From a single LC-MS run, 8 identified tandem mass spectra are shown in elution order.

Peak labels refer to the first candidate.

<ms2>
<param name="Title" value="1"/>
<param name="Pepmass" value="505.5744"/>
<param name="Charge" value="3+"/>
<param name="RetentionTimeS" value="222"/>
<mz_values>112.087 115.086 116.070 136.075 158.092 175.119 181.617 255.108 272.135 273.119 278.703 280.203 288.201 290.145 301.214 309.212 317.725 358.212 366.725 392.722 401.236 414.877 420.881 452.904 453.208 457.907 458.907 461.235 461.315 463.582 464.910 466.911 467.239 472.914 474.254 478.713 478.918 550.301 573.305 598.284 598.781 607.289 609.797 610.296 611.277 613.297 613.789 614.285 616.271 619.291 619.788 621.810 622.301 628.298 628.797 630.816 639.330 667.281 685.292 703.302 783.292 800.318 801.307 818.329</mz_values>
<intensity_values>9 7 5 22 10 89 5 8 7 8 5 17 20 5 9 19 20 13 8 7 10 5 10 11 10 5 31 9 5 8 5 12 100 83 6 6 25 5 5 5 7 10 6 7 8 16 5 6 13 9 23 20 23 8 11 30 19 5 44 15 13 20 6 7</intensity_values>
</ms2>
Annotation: y1 +R at 175.119, y2 +D at 290.145, y3 +Y at 453.208, y4 +Y at 616.271, b1 +[TMTpro]-R at 461.315, b2 2+ +R at 309.212, b3 2+ +D at 366.725, y1-NH3 at 158.092, y2-H2O at 272.135, y2-NH3 at 273.119, y5-H3PO4 at 685.292, y6-H3PO4 at 800.318, y7-H3PO4 2+ at 478.713, b3-NH3 2+ at 358.212, b4-H3PO4 2+ at 401.236, b7-H3PO4 2+ at 621.810, prec-H3PO4 3+ at 472.914, R-NH3 immonium at 112.087, Y immonium at 136.075
Candidate peptides:
1. [TMTpro]-RRDS[Phospho]YYDR (prob. 99%)

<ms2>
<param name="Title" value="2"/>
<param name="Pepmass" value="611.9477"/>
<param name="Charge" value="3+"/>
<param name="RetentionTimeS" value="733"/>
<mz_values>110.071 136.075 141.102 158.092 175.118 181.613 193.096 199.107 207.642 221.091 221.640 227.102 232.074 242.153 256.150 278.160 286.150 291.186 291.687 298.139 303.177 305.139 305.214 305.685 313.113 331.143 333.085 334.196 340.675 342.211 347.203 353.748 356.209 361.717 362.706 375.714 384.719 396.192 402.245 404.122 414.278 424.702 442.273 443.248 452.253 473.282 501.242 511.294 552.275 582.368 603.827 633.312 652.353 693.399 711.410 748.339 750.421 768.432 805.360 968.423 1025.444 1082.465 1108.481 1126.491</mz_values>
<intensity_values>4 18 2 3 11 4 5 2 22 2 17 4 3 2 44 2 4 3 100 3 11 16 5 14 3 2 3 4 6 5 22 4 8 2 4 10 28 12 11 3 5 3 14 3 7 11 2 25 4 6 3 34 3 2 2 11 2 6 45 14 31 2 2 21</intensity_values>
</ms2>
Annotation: y1 +R at 175.118, y3 +GA at 303.177, y4 +V at 402.245, y5 +A at 473.282, y6 +C[Carbamidomethyl] at 633.312, y7 +D at 748.339, y8 +G at 805.360, y9 +Y at 968.423, y10 +G at 1025.444, y11 +T at 1126.491, b1 +[TMTpro]-H at 442.273, b1 2+ at 221.640, b2 2+ +S[Phospho] at 305.139, y1-NH3 at 158.092, y3-NH3 at 286.150, y11-H2O at 1108.481, b2-H3PO4 at 511.294, b2-H3PO4 2+ at 256.150, b3-H3PO4 2+ at 305.685, b4-H3PO4 at 711.410, b4-H3PO4 2+ at 356.209, b4-H2O 2+ at 396.192, b5-H3PO4 at 768.432, b5-H3PO4 2+ at 384.719, b5-H2O 2+ at 424.702, b8-H3PO4 2+ at 552.275, a1 at 414.278, internal GY-CO at 193.096, internal GY at 221.091, internal C[Carbamidomethyl]A at 232.074, internal C[Carbamidomethyl]AV at 331.143, internal GDC[Carbamidomethyl] at 333.085, internal GDC[Carbamidomethyl]A at 404.122, H immonium at 110.071, Y immonium at 136.075, cleaved tag at 305.214
Candidate peptides:
1. [TMTpro]-HS[Phospho]VTGYGDC[Carbamidomethyl]AVGAR (prob. 99%)

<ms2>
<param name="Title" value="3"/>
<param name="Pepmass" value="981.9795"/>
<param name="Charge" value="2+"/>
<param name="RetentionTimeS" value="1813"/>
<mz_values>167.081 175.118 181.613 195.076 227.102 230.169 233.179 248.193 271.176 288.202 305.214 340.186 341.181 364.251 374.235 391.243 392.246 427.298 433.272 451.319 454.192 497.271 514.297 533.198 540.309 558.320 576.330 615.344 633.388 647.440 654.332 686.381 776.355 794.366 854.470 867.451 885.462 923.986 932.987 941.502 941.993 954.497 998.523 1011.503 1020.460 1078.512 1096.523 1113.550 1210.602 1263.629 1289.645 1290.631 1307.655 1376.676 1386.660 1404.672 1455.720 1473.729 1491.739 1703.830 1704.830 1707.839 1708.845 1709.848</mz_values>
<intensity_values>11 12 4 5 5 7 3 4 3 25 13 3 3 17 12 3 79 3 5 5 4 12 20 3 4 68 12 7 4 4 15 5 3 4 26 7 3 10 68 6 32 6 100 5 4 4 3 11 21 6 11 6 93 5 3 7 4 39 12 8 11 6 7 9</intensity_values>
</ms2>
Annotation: y1 +R at 175.118, y2 +I at 288.202, y4 +PE at 514.297, y5 +T at 615.344, y6 +A at 686.381, y8 +PA at 854.470, y9 +S at 941.502, y10 +G at 998.523, y11 +D at 1113.550, y12 +P at 1210.602, y13 +P at 1307.655, y13 2+ at 654.332, b1 +[TMTpro]-S at 392.246, y2-NH3 at 271.176, y4-NH3 at 497.271, y11-NH3 at 1096.523, y13-H2O at 1289.645, y13-NH3 at 1290.631, y14-H3PO4 at 1376.676, y15-H3PO4 at 1473.729, b3-H3PO4 at 558.320, b6-H3PO4 at 867.451, b8-H3PO4 at 1011.503, a1 at 364.251, prec-H3PO4 2+ at 932.987, internal PE at 227.102, internal PEI at 340.186, internal PAAT at 341.181, internal PPDGS at 454.192, cleaved tag at 305.214
Candidate peptides:
1. [TMTpro]-SPS[Phospho]PPDGSPAATPEIR (prob. 99%)

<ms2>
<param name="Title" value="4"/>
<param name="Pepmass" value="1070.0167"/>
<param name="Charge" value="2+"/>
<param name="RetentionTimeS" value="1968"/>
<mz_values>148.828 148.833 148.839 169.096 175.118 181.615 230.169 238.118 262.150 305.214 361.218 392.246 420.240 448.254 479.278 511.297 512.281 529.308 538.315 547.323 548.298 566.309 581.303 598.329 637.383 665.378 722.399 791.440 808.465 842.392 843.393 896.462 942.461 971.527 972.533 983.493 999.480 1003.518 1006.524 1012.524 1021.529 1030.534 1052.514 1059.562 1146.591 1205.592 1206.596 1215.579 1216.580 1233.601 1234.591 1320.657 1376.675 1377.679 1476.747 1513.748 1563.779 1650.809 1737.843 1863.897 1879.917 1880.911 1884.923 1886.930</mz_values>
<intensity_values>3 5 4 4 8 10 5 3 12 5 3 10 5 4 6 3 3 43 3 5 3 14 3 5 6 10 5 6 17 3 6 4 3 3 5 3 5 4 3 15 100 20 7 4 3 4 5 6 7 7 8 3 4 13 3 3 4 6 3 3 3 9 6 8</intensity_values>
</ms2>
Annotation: y1 +R at 175.118, y2 +S at 262.150, y3 +V at 361.218, y5 +PA at 529.308, b1 +[TMTpro]-S at 392.246, b2 +S at 479.278, b3 +S at 566.309, b4 +V at 665.378, b5 +G at 722.399, b7 +SS at 896.462, b8 +S at 983.493, y5-H2O at 511.297, y5-NH3 at 512.281, y6-H3PO4 at 598.329, y8-H3PO4 at 808.465, y9-H3PO4 at 971.527, y14-H3PO4 at 1376.675, b3-H2O at 548.298, b9-H2O at 1052.514, b10-H2O at 1215.579, a3 at 538.315, a4 at 637.383, cleaved tag at 305.214, b10-H2O isotope at 1216.580
Candidate peptides:
1. [TMTpro]-SSSVGSSSSYPIS[Phospho]PAVSR (prob. 99%)

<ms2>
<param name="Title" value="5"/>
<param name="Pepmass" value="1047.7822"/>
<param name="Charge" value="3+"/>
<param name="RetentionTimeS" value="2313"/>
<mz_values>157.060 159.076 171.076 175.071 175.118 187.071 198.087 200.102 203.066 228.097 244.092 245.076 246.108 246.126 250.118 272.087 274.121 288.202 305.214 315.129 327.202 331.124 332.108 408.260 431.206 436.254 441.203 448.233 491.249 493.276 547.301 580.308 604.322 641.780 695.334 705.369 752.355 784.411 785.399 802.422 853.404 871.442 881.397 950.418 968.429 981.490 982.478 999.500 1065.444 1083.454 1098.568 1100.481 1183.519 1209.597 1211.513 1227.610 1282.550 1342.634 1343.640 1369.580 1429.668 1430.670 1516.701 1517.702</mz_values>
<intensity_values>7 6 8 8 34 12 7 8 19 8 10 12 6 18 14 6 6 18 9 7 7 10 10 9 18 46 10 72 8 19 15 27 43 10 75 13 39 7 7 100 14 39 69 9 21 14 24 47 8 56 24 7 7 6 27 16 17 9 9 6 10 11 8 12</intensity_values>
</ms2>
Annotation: y1 +R at 175.118, y2 +L at 288.202, y3 +C[Carbamidomethyl] at 448.233, y4 +V at 547.301, y5 +G at 604.322, y6 +T at 705.369, y7 +P at 802.422, b1 +[TMTpro]-M at 436.254, b2 +G at 493.276, b3 +S at 580.308, b4 +D at 695.334, b5 +G at 752.355, b6 +E at 881.397, b7 +S at 968.429, b8 +D at 1083.454, b9 +Q at 1211.513, b10 +A at 1282.550, b11 +S at 1369.580, y3-NH3 at 431.206, y7-H2O at 784.411, y7-NH3 at 785.399, y8-H3PO4 at 871.442, y9-H3PO4 at 999.500, y10-H3PO4 at 1098.568, y11-H3PO4 at 1227.610, y12-H3PO4 at 1342.634, y13-H3PO4 at 1429.668, y14-H3PO4 at 1516.701, b7-H2O at 950.418, b8-H2O at 1065.444, a1 at 408.260, a6 at 853.404, a9 at 1183.519, internal SS-H2O at 157.060, internal AS at 159.076, internal SS at 175.071, internal GE at 187.071, internal QA at 200.102, internal SD at 203.066, internal SGT-H2O at 228.097, internal DQ at 244.092, internal DE at 245.076, internal SGT at 246.108, internal C[Carbamidomethyl]L-CO at 246.126, internal C[Carbamidomethyl]L at 274.121, internal DQA at 315.129, internal SDQ at 331.124, internal ESD at 332.108, cleaved tag at 305.214, y12-H3PO4 isotope at 1343.640, y13-H3PO4 isotope at 1430.670, y14-H3PO4 isotope at 1517.702
Candidate peptides:
1. [TMTpro]-MGSDGESDQASGTSSDEVQS[Phospho]PTGVC[Carbamidomethyl]LR (prob. 99%)

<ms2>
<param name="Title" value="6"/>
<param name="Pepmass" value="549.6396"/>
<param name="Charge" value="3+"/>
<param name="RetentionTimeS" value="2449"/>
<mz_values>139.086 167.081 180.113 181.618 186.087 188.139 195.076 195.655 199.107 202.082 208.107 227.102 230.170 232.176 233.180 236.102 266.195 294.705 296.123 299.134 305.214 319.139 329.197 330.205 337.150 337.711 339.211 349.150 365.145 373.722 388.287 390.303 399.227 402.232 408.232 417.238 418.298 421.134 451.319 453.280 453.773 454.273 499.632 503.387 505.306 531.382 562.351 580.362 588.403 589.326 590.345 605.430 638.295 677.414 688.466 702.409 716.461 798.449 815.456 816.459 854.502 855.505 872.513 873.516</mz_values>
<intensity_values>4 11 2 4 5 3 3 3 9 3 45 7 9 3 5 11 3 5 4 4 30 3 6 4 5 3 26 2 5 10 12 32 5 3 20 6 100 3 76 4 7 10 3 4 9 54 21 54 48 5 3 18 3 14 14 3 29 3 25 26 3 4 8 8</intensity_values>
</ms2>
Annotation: y1 +K[TMTpro] at 451.319, y2 +E at 580.362, y3 +P at 677.414, y3 2+ at 339.211, b1 +[TMTpro]-I at 418.298, b2 +L at 531.382, b3 +G at 588.403, b4 +Q at 716.461, y2-H2O at 562.351, y3-H2O 2+ at 330.205, y4-H3PO4 2+ at 373.722, y5-H3PO4 2+ at 417.238, b6-H3PO4 at 872.513, a1 at 390.303, a2 at 503.387, a4 at 688.466, internal GQ at 186.087, internal PE-CO at 199.107, internal PE at 227.102, cleaved tag at 305.214, b6-H3PO4 isotope at 873.516
Candidate peptides:
1. [TMTpro]-ILGQSS[Phospho]PEK[TMTpro] (prob. 95%)

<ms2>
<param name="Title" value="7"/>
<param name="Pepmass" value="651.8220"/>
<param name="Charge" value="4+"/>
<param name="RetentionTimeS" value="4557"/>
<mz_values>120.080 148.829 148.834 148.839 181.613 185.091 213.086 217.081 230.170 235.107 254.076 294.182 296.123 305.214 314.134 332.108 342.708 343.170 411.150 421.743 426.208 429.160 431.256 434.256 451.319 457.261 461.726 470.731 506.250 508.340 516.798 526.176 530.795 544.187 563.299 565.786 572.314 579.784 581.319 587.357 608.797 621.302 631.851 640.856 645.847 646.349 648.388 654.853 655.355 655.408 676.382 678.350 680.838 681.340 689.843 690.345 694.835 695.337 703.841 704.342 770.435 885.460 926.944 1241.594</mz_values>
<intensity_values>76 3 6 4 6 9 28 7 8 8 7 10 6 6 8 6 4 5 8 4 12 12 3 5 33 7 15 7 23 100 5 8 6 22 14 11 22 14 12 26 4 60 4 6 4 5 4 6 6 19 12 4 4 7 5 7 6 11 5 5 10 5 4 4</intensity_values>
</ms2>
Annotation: y1 +K[TMTpro] at 451.319, y2 +G at 508.340, y3 +F at 655.408, y4 +D at 770.435, y5 +D at 885.460, b3 2+ +[TMTpro]-RGS[Phospho] at 343.170, b6 2+ +PSA at 470.731, b7 2+ +A at 506.250, b8 2+ +F at 579.784, b10 2+ +TF at 703.841, b3-H3PO4 at 587.357, b3-H3PO4 2+ at 294.182, b4-H3PO4 2+ at 342.708, b5-H2O 2+ at 426.208, b6-H3PO4 2+ at 421.743, b6-H2O 2+ at 461.726, b7-H3PO4 2+ at 457.261, b8-H3PO4 2+ at 530.795, b9-H2O at 1241.594, b9-H3PO4 2+ at 581.319, b9-H2O 2+ at 621.302, b10-H3PO4 2+ at 654.853, b10-H2O 2+ at 694.835, internal PS at 185.091, internal PD at 213.086, internal DT at 217.081, internal PDT-H2O at 296.123, internal PDT at 314.134, internal DTD at 332.108, internal PDTD at 429.160, internal PDTDD at 544.187, F immonium at 120.080, cleaved tag at 305.214, b10-H3PO4 2+ isotope at 655.355, b10 2+ isotope at 704.342
Candidate peptides:
1. [TMTpro]-RGS[Phospho]PSAAFTFPDTDDFGK[TMTpro] (prob. 99%)

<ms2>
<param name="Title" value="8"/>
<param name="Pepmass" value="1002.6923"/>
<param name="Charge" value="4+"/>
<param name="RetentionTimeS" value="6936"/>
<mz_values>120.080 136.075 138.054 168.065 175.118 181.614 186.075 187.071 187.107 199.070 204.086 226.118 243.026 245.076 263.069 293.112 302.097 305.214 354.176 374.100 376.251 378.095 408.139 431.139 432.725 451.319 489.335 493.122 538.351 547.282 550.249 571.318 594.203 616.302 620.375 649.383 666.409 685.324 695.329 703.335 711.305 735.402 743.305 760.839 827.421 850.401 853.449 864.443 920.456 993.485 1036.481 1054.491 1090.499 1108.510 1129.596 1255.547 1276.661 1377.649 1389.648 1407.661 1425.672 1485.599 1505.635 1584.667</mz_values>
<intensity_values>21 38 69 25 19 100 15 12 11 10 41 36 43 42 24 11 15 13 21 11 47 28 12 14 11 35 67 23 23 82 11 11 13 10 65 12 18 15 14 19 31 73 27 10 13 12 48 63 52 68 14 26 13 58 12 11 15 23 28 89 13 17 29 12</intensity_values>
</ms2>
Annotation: y1 +R at 175.118, y5 at 547.282, y13 at 1505.635, b1 +[TMTpro]-A at 376.251, b2 +L at 489.335, b3 +M at 620.375, b4 +D at 735.402, b5 +E at 864.443, b6 +E at 993.485, b7 +D at 1108.510, b8 +M[Oxidation] at 1255.547, b10 +DD at 1485.599, b11 +V at 1584.667, y6-H3PO4 at 616.302, y7-H3PO4 at 703.335, y8-H3PO4 at 850.401, y10-H3PO4 at 1054.491, y13-H3PO4 at 1407.661, b7-H2O at 1090.499, internal DA at 187.071, internal PQ at 226.118, internal DE at 245.076, internal DM[Oxidation] at 263.069, internal EY at 293.112, internal DAD at 302.097, internal PQQ at 354.176, internal DM[Oxidation]D at 378.095, internal DEY at 408.139, internal DADE at 431.139, internal DM[Oxidation]DD at 493.122, F immonium at 120.080, Y immonium at 136.075, cleaved tag at 305.214
Candidate peptides:
1. [TMTpro]-ALMDEEDM[Oxidation]DDVVDADEYLIPQQGFFSS[Phospho]PSTSR (prob. 95%)

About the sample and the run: Biological source: Homo sapiens. Conditions of this sample: strain: RPE1; material: cells; tmt mix: wild type and Cdh1 mutant, barasertib and untreated. Enzyme: trypsin. Mass spectrometer Orbitrap Eclipse, fragmentation HCD.